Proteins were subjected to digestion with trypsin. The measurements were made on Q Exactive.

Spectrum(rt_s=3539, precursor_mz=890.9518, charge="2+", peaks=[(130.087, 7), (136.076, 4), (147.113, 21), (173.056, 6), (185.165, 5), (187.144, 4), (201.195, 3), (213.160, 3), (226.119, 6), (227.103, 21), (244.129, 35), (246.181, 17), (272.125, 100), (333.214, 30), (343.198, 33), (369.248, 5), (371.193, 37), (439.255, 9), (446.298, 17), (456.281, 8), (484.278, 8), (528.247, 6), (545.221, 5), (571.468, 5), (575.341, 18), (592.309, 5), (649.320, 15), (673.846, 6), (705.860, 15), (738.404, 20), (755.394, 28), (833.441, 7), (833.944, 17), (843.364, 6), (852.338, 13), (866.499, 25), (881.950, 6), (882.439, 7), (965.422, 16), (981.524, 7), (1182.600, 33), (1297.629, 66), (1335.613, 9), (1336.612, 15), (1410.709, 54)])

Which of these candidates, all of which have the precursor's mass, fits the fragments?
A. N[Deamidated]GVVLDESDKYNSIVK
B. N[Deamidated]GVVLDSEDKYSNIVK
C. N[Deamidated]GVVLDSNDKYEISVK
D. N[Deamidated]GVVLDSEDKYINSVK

Choice C (N[Deamidated]GVVLDSNDKYEISVK). Totals of matched b and y ions: 15 for A, 13 for B, 20 for C and 14 for D.

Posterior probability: 0.99
Annotated peaks: b3 = 272.125, y11 = 1297.629, y12 = 1410.709, b4 = 371.193, a3 = 244.129, y10 = 1182.600, a4 = 343.198, y3 = 333.214, y13²⁺ = 755.394, y7 = 866.499, y1 = 147.113, y6 = 738.404, y5 = 575.341, y2 = 246.181, y4 = 446.298, y11²⁺ = 649.320, y12²⁺ = 705.860, b12 = 1335.613, b5 = 484.278, a5 = 456.281, y8 = 981.524, y1-NH3 = 130.087, y15²⁺ = 833.441, prec-NH3²⁺ = 882.439, b2 = 173.056, prec-H2O²⁺ = 881.950, int GVVL = 369.248, int VL-CO = 185.165, immonium Y = 136.076, int VL = 213.160